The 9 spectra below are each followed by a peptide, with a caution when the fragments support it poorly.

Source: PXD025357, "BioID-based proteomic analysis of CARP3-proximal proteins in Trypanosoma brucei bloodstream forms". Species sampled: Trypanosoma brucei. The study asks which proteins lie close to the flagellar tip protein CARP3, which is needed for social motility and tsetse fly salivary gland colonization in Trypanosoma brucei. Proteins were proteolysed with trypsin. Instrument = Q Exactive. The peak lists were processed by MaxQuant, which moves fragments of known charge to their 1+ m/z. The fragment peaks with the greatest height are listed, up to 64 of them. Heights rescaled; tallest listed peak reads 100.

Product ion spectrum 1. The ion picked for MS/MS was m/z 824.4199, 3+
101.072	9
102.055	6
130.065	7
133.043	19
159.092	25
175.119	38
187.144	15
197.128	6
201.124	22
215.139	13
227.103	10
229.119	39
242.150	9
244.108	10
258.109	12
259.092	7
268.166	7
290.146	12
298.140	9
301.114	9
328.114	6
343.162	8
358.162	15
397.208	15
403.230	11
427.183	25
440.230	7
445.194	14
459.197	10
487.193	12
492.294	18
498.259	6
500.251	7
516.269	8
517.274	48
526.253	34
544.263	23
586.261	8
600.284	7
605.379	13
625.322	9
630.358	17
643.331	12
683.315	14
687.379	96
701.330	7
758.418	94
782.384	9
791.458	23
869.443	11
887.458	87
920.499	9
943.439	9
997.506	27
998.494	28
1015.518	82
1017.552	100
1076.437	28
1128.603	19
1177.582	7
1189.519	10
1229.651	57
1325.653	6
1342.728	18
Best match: VEESVVN[+0.9840]QGWITLQEAGINLDR (uncertain, 60%); else VEESVVNQ[+0.9840]GWITLQEAGINLDR (outside chance, 35%)
Precursor neutral mass: 2470.238 Da
Ions assigned (top candidate): 101.072 (imm. Q); 102.055 (imm. E); 159.092 (imm. W); 175.119 (y1); 187.144 (int. IT-CO); 197.128 (int. IT-H2O); 201.124 (a2); 215.139 (int. IT); 229.119 (b2); 242.150 (int. LQ); 244.108 (int. GW); 258.109 (int. QE); 259.092 (int. EE); 290.146 (y2); 301.114 (int. N[+0.9840]QG); 343.162 (int. VN[+0.9840]Q); 358.162 (b3); 403.230 (y3); 427.183 (b4-H2O); 445.194 (b4); 487.193 (int. N[+0.9840]QGW); 500.251 (y4-NH3); 516.269 (a5); 517.274 (y4); 526.253 (b5-H2O); 544.263 (b5); 625.322 (b6-H2O); 630.358 (y5); 643.331 (b6); 687.379 (y6); 758.418 (y7); 869.443 (y8-H2O); 887.458 (y8); 943.439 (b9); 997.506 (y9-H2O); 998.494 (y9-NH3); 1015.518 (y9); 1128.603 (y10); 1177.582 (y21-H2O++); 1229.651 (y11); 1342.728 (y12)

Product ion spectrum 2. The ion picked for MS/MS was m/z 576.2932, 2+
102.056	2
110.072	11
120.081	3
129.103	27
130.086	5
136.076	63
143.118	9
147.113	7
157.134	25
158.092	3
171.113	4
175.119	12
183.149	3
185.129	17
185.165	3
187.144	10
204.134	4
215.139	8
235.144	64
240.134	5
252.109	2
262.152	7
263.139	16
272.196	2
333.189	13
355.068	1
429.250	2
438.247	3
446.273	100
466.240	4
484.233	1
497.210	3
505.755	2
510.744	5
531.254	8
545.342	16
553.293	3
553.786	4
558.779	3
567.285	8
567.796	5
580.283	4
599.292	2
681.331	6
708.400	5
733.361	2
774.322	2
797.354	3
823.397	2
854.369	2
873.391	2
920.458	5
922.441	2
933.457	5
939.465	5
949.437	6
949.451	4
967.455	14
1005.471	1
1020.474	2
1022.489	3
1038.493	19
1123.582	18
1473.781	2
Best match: LASGHNTN[-17.0265]GLGK (favoured, 70%); else none of these (outside chance, 30%)
Precursor neutral mass: 1150.572 Da
Ions assigned: 110.072 (imm. H); 129.103 (y1-H2O); 130.086 (y1-NH3); 147.113 (y1); 157.134 (a2); 185.129 (b2); 204.134 (y2); 438.247 (a5); 466.240 (b5); 484.233 (y10++); 510.744 (y11-H2O++); 567.285 (p-H2O++); 580.283 (b6); 681.331 (b7); 823.397 (y8); 949.451 (y10-H2O); 967.455 (y10); 1005.471 (b11); 1038.493 (y11)

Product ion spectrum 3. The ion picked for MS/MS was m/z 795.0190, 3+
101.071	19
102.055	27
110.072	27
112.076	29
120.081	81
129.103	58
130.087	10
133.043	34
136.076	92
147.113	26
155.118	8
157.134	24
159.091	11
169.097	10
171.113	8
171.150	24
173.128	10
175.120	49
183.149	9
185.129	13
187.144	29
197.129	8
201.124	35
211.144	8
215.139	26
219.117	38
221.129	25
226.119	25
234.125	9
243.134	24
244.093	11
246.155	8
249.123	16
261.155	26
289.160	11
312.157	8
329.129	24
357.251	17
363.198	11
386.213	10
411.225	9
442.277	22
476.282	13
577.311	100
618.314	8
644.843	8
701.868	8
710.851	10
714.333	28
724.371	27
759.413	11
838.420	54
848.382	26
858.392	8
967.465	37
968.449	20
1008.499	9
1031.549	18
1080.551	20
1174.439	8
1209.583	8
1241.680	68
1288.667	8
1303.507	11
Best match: SDNREDGDK[+27.9949]EELENFPFSAR (outside chance, 25%); else [+27.9949]-SDNREDGDKEELENFPFSAR (outside chance, 5%); else S[+27.9949]DNREDGDKEELENFPFSAR (outside chance, 5%); else none of these (favoured, 65%)
Precursor neutral mass: 2382.035 Da
Ions assigned (top candidate): 102.055 (imm. E); 120.081 (imm. F); 175.120 (y1); 246.155 (y2); 289.160 (y5++); 577.311 (y5); 724.371 (y6); 838.420 (y7); 967.465 (y8); 1080.551 (y9); 1209.583 (y10); 1303.507 (b11)

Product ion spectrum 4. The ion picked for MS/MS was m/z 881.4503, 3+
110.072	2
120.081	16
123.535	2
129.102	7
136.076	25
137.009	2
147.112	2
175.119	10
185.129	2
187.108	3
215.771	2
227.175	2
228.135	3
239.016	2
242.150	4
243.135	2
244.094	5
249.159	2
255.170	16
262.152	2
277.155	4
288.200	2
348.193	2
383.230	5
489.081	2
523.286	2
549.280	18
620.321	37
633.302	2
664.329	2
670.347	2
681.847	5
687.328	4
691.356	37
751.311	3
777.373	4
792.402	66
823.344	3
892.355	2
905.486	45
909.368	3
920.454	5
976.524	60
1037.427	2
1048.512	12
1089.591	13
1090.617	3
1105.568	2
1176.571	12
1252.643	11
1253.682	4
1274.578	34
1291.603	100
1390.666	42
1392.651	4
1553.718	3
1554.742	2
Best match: [+27.9949]-ILQSAQHNQQDVYIALTAAC[+57.0215]TLR (favoured, 80%); else none of these (outside chance, 20%)
Precursor neutral mass: 2641.329 Da
Ions assigned: 110.072 (imm. H); 136.076 (imm. Y); 175.119 (y1); 185.129 (int. IA); 227.175 (a2); 242.150 (int. LQ); 244.094 (int. QD); 249.159 (int. YI-CO); 255.170 (b2); 277.155 (int. YI); 288.200 (y2); 348.193 (int. YIA); 383.230 (b3); 523.286 (b5-H2O); 549.280 (y4); 620.321 (y5); 687.328 (b12-NH3++); 691.356 (y6); 777.373 (b13++); 792.402 (y7); 905.486 (y8); 920.454 (b8); 976.524 (y9); 1048.512 (b9); 1089.591 (y10); 1176.571 (b10); 1274.578 (b11-NH3); 1291.603 (b11); 1390.666 (b12); 1553.718 (b13)

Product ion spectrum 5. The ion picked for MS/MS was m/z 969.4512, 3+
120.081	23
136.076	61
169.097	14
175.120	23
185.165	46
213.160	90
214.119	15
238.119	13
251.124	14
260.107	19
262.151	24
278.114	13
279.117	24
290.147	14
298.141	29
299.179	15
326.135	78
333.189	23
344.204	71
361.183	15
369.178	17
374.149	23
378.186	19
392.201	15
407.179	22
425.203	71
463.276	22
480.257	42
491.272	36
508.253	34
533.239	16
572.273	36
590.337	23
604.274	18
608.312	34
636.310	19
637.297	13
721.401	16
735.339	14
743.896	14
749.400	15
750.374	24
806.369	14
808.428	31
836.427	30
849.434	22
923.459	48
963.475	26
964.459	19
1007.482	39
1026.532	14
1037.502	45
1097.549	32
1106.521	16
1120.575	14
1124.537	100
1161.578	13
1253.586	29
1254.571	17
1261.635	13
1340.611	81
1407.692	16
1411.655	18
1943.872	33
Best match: VLMFVC[+57.0215]VNPASYNASESNSS[+27.9949]LQFASR (uncertain, 45%); else VLMFVC[+57.0215]VNPASYNASESNS[+27.9949]SLQFASR (outside chance, 25%); else VLMFVC[+57.0215]VNPASYNASESNSSLQFAS[+27.9949]R (outside chance, 15%)
Precursor neutral mass: 2905.332 Da
Ions assigned (top candidate): 120.081 (imm. F); 136.076 (imm. Y); 169.097 (int. PA); 175.120 (y1); 185.165 (a2); 213.160 (b2); 214.119 (int. VN); 251.124 (int. MF-CO); 260.107 (int. VC[+57.0215]); 262.151 (y2); 278.114 (int. YN); 279.117 (int. MF); 333.189 (y3); 344.204 (b3); 374.149 (int. C[+57.0215]VN); 378.186 (int. MFV); 392.201 (int. LMF); 407.179 (int. FVC[+57.0215]); 463.276 (a4); 480.257 (y4); 491.272 (b4); 533.239 (int. PASYN); 590.337 (b5); 604.274 (int. PASYNA); 608.312 (y5); 721.401 (y6); 750.374 (b6); 836.427 (y7); 849.434 (b7); 923.459 (y8); 963.475 (b8); 1037.502 (y9); 1106.521 (y10-H2O); 1124.537 (y10); 1253.586 (y11); 1340.611 (y12); 1411.655 (y13); 1943.872 (y18)

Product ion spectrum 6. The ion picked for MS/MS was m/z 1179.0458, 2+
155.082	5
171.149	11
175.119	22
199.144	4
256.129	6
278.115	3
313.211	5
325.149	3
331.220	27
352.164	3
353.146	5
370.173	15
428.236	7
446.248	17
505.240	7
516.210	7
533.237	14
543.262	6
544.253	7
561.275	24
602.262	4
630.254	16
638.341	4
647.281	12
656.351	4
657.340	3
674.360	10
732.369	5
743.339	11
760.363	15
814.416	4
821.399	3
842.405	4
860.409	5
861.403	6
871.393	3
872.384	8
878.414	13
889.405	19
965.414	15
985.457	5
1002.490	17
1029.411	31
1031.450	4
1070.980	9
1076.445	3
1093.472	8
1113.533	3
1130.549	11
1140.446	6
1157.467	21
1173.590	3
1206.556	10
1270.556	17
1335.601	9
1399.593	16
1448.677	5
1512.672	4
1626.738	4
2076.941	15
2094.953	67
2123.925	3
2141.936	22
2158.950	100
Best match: VVPGTNYNLEIQC[+47.9847]GM[+15.9949]IDDRR (probable, 90%)
Backbone bonds with an ion: 15 of 19
Precursor neutral mass: 2356.077 Da
Ions assigned: 155.082 (int. PG); 171.149 (a2); 175.119 (y1); 199.144 (b2); 256.129 (int. PGT); 278.115 (int. NY); 313.211 (y2-H2O); 331.220 (y2); 370.173 (int. PGTN); 428.236 (y3-H2O); 446.248 (y3); 505.240 (int. NYNL); 533.237 (int. PGTNY); 543.262 (y4-H2O); 544.253 (y4-NH3); 561.275 (y4); 647.281 (int. PGTNYN); 656.351 (y5-H2O); 674.360 (y5); 814.416 (y7-CH4SO); 821.399 (y6); 860.409 (y7-H2O); 878.414 (y7); 965.414 (y8-CH4SO); 1029.411 (y8); 1031.450 (y17++); 1070.980 (y18-H2O++); 1093.472 (y9-CH4SO); 1140.446 (y9-NH3); 1157.467 (y9); 1206.556 (y10-CH4SO); 1270.556 (y10); 1335.601 (y11-CH4SO); 1399.593 (y11); 1448.677 (y12-CH4SO); 1512.672 (y12); 1626.738 (y13); 2094.953 (y18-CH4SO); 2141.936 (y18-NH3); 2158.950 (y18)

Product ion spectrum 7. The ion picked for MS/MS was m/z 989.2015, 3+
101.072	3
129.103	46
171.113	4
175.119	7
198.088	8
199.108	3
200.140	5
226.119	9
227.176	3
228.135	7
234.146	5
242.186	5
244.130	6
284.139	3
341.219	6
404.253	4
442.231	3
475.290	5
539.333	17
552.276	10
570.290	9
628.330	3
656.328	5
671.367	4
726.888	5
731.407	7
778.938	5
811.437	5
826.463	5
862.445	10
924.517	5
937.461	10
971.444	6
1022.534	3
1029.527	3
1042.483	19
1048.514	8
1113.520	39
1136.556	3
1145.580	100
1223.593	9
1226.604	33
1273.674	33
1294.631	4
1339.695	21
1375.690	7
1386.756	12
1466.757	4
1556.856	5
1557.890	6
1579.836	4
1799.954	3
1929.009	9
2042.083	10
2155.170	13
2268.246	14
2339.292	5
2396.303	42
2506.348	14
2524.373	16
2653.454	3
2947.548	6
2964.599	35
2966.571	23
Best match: [+27.9949]-GIDKQGALLLEQDGIIKPWMGGEISLR (probable, 85%); else none of these (outside chance, 15%)
Backbone bonds with an ion: 18 of 26
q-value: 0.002
Precursor neutral mass: 2964.583 Da
Ions assigned: 101.072 (imm. Q); 171.113 (a2); 175.119 (y1); 199.108 (b2); 227.176 (int. LL); 242.186 (int. IK); 244.130 (int. DK); 284.139 (int. PW); 442.231 (b4); 552.276 (b5-H2O); 570.290 (b5); 628.330 (y11-H2O++); 731.407 (y7); 778.938 (y14++); 811.437 (b8); 862.445 (y8); 924.517 (b9); 1145.580 (y10); 1273.674 (y11); 1339.695 (b25++); 1386.756 (y12); 1466.757 (b14); 1556.856 (y14); 1579.836 (b15); 1799.954 (y16); 1929.009 (y17); 2042.083 (y18); 2155.170 (y19); 2268.246 (y20); 2339.292 (y21); 2396.303 (y22); 2506.348 (y23-H2O); 2524.373 (y23)

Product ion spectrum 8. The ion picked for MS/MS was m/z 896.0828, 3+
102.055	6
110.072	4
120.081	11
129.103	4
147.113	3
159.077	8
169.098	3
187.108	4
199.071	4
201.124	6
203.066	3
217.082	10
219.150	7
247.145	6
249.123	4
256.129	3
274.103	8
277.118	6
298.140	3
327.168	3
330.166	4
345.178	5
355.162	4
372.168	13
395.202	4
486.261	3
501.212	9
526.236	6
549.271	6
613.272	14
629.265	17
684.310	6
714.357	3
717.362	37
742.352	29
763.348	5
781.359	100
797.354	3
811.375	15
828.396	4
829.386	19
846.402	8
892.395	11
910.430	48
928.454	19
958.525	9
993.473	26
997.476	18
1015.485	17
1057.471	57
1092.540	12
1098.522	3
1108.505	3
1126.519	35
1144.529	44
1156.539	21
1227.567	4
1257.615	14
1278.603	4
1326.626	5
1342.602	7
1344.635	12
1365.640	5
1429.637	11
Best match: AYHEQLSVSEISN[+0.9840]AVFEPASMM[+15.9949]TK (probable, 90%); else AYHEQLSVSEISN[+0.9840]AVFEPASM[+15.9949]MTK (outside chance, 10%)
Backbone bonds with an ion: 19 of 23
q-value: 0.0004
Precursor neutral mass: 2685.227 Da
Ions assigned (top candidate): 102.055 (imm. E); 110.072 (imm. H); 120.081 (imm. F); 129.103 (y1-H2O); 147.113 (y1); 159.077 (int. AS); 169.098 (int. PA); 187.108 (int. SV); 199.071 (int. SE-H2O); 201.124 (int. LS); 203.066 (int. SN[+0.9840]); 217.082 (int. SE); 219.150 (int. VF-CO); 247.145 (int. VF); 249.123 (int. FE-CO); 256.129 (int. PAS); 274.103 (int. SN[+0.9840]A); 277.118 (int. FE); 298.140 (int. EPA); 330.166 (int. SEI); 372.168 (b3); 395.202 (y3); 501.212 (b4); 526.236 (y4); 549.271 (y5-CH4SO); 613.272 (y5); 629.265 (b5); 684.310 (y6); 714.357 (a6); 717.362 (y7-CH4SO); 742.352 (b6); 763.348 (y7-H2O); 781.359 (y7); 811.375 (b7-H2O); 829.386 (b7); 846.402 (y8-CH4SO); 892.395 (y8-H2O); 928.454 (b8); 993.473 (y9-CH4SO); 997.476 (b9-H2O); 1015.485 (b9); 1057.471 (y9); 1092.540 (y10-CH4SO); 1126.519 (b10-H2O); 1144.529 (b10); 1156.539 (y10); 1227.567 (y11); 1257.615 (b11); 1278.603 (y12-CH4SO); 1326.626 (b12-H2O); 1342.602 (y12); 1344.635 (b12); 1365.640 (y13-CH4SO); 1429.637 (y13)

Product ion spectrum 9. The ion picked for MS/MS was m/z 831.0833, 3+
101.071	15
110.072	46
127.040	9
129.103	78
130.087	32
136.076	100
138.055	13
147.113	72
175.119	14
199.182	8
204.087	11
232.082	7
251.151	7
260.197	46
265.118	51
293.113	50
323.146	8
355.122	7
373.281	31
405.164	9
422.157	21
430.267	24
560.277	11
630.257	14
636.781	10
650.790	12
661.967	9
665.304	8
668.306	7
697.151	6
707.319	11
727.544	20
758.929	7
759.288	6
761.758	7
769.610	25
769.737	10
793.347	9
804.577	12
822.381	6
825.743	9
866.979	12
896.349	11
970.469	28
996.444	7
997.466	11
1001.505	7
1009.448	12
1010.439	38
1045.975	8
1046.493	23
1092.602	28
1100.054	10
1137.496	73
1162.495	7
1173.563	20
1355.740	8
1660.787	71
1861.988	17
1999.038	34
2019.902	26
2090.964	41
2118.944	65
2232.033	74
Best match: YEEAHEHLQYVTSH[+57.0215]THVLLK (outside chance, 35%); else YEEAHEHLQYVTSHTH[+57.0215]VLLK (outside chance, 35%); else none of these (outside chance, 30%)
Precursor neutral mass: 2490.228 Da
Ions assigned (top candidate): 101.071 (imm. Q); 110.072 (imm. H); 129.103 (y1-H2O); 130.087 (y1-NH3); 136.076 (imm. Y); 147.113 (y1); 251.151 (int. HL); 260.197 (y2); 265.118 (a2); 293.113 (b2); 373.281 (y3); 422.157 (b3); 630.257 (b5); 650.790 (b10++); 759.288 (b6); 866.979 (y14++); 896.349 (b7); 1009.448 (b8); 1010.439 (b16++); 1092.602 (y9); 1100.054 (y18++); 1137.496 (b9); 1861.988 (y15); 1999.038 (y16); 2019.902 (b16); 2090.964 (a17); 2118.944 (b17); 2232.033 (b18)